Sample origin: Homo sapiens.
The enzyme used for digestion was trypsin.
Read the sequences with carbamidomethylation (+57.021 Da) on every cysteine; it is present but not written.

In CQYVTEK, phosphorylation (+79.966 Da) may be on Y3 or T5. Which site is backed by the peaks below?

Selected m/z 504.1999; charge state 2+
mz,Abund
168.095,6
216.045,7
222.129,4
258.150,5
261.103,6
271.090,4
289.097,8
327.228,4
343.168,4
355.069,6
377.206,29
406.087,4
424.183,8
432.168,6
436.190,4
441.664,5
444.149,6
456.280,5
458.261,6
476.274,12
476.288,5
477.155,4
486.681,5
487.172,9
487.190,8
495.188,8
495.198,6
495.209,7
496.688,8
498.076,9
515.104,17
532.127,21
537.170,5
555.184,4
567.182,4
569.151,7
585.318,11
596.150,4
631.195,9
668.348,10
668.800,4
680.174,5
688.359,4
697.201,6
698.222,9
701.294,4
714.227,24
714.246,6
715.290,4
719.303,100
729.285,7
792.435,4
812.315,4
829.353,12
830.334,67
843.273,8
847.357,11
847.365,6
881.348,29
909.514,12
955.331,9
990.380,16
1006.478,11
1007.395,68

y3 at 377.206, y4 at 476.274 and b3 at 532.127 can be matched with the modification on Y3, but not with it on T5. Site: Y3. Peptide: CQY[Phospho]VTEK.

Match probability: 0.99
Marked peaks: 719.303 -> y5 | 1007.395 -> precursor | 830.334 -> y6-17 | 377.206 -> y3 | 714.227 -> b5-18 | 532.127 -> b3 | 515.104 -> b3-17 | 829.353 -> y6-18 | 476.274 -> y4 | 847.357 -> y6 | 631.195 -> b4 | 424.183 -> y6^2 | 289.097 -> b2 | 843.273 -> b6-18 | 261.103 -> a2 | 458.261 -> y4-18 | 495.198 -> precursor-18^2 | 701.294 -> y5-18